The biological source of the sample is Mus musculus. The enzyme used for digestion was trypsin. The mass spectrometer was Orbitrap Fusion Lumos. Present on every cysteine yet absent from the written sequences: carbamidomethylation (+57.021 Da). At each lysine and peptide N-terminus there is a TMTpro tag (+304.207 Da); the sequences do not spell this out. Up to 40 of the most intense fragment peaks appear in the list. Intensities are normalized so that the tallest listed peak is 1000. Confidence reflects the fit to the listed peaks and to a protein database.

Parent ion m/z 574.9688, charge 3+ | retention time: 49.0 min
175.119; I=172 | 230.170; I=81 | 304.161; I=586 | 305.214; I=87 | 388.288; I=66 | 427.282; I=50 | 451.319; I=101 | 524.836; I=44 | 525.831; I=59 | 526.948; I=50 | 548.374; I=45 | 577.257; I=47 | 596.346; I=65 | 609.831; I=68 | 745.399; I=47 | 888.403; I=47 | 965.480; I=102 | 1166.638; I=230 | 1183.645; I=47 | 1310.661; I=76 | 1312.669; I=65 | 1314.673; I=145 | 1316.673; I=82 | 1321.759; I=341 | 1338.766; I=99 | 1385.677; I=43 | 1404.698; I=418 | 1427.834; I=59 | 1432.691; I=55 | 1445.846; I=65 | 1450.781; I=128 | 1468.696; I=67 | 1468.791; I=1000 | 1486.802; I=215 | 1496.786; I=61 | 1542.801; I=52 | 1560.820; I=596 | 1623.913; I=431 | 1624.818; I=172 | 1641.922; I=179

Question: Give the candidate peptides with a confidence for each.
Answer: KLS[Phospho]EASDER
Est. probability: 98%

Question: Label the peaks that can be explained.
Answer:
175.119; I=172 [y1] | 230.170; I=81 [none] | 304.161; I=586 [y2] | 305.214; I=87 [whole tag] | 388.288; I=66 [none] | 427.282; I=50 [none] | 451.319; I=101 [none] | 524.836; I=44 [b4-H3PO4²⁺] | 525.831; I=59 [none] | 526.948; I=50 [none] | 548.374; I=45 [none] | 577.257; I=47 [y5] | 596.346; I=65 [none] | 609.831; I=68 [none] | 745.399; I=47 [none] | 888.403; I=47 [y8-H3PO4] | 965.480; I=102 [none] | 1166.638; I=230 [none] | 1183.645; I=47 [none] | 1310.661; I=76 [none] | 1312.669; I=65 [none] | 1314.673; I=145 [none] | 1316.673; I=82 [none] | 1321.759; I=341 [b7-H3PO4] | 1338.766; I=99 [none] | 1385.677; I=43 [none] | 1404.698; I=418 [none] | 1427.834; I=59 [none] | 1432.691; I=55 [none] | 1445.846; I=65 [none] | 1450.781; I=128 [b8-H3PO4] | 1468.696; I=67 [none] | 1468.791; I=1000 [none] | 1486.802; I=215 [none] | 1496.786; I=61 [none] | 1542.801; I=52 [none] | 1560.820; I=596 [none] | 1623.913; I=431 [none] | 1624.818; I=172 [none] | 1641.922; I=179 [none]

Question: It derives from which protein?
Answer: Protein FAM91A1 (Fam91a1, Q3UVG3), residues 669 to 677.